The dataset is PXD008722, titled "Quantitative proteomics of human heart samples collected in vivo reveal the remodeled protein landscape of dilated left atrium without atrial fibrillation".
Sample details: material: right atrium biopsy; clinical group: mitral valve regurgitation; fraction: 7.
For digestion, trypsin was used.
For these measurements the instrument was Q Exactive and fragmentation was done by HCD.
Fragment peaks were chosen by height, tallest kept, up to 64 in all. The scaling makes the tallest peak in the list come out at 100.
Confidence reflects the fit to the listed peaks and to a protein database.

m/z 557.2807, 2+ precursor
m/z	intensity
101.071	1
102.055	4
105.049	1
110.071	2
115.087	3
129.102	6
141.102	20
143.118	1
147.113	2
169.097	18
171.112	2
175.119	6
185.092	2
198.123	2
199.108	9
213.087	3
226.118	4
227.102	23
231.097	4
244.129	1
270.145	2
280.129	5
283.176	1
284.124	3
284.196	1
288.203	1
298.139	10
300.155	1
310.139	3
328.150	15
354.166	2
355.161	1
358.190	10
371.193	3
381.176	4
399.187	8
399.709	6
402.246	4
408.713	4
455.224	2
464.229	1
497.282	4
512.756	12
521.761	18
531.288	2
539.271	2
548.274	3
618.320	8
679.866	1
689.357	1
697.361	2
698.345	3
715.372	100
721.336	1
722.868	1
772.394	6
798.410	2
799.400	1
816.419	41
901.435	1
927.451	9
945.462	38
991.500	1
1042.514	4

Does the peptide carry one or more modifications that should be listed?
Nope.

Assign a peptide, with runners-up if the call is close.
APETPSENLR
Certainty: confident, 99%

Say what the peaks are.
102.055,imm E
141.102,a2
169.097,b2
171.112,int TP-CO
175.119,y1
185.092,int PS
199.108,int TP
213.087,int ET-H2O
227.102,int PE
231.097,int ET
270.145,a3
280.129,b3-H2O
288.203,y2
298.139,b3
310.139,int PET-H2O
328.150,int PET
358.190,y6(2+)
371.193,a4
381.176,b4-H2O
399.187,b4
399.709,y7-H2O(2+)
402.246,y3
408.713,y7(2+)
464.229,y8-H2O(2+)
512.756,y9-H2O(2+)
521.761,y9(2+)
531.288,y4
548.274,parent-H2O(2+)
618.320,y5
697.361,y6-H2O
698.345,y6-NH3
715.372,y6
798.410,y7-H2O
799.400,y7-NH3
816.419,y7
927.451,y8-H2O
945.462,y8
1042.514,y9

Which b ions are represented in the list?
b2, b3 and b4.

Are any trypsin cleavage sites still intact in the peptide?
It has none.